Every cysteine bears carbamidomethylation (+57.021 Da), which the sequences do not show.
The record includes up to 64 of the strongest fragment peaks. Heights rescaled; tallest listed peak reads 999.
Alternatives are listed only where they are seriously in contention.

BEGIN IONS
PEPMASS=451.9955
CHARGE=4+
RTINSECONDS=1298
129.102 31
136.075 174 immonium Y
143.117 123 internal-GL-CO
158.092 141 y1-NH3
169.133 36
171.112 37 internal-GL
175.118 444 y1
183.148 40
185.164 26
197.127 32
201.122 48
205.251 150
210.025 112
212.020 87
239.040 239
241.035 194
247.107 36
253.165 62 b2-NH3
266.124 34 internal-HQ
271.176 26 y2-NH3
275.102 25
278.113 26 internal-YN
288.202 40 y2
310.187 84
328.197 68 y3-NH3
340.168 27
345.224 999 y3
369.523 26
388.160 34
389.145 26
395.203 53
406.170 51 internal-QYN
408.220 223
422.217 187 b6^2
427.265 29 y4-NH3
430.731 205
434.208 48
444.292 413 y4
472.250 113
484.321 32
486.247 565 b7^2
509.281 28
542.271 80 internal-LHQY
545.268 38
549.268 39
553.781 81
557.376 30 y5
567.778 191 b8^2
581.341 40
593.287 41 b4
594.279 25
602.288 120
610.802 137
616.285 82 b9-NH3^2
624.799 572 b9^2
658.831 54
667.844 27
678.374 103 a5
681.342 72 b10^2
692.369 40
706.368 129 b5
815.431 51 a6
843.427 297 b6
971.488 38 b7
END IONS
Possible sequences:
* LRYCLHQYNIVGLR (prob. 0.99)
Modifications: only the fixed ones
Molecular formula: C81H129N25O20S
Error: -2.1 ppm
Explained intensity: 67%
Cleavages seen: 10 of 13
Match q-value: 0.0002
Source protein: Methylcrotonoyl-CoA carboxylase subunit alpha, mitochondrial (Mccc1, Q99MR8)
Residues: 447-460
Protein's organism: Mus musculus
Precursor neutral mass: 1803.953 Da

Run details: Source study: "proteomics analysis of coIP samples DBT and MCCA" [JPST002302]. The sample was obtained from Mus musculus. Conditions of this sample: genotype: wild type; treatment: anti-MCCA antibody pull-down. Cleavage enzyme: trypsin. Measured on Q Exactive (HCD).